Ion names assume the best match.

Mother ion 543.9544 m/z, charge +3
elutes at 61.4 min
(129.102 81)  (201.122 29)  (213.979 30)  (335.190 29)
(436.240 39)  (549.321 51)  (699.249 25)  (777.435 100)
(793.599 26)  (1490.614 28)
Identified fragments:
335.190  y_3 +STK
436.240  y_4 +T
549.321  y_5 +L
777.435  y_7 +DI
129.102  y_1-18
ID: QYKNYGVDILTSTK - good
Monoisotopic mass: 1628.8410 Da | Error: +0.2 ppm | Cleavages seen: 4 of 13 | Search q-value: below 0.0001 | Stretches of unproven order: Q1-V7, D8-I9, S12-K14

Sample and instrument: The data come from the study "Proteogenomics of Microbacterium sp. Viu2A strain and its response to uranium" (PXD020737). Material from Microbacterium sp. was analysed. The sample: strain: Viu2A. Digested with trypsin. Spectra were acquired on Q Exactive HF.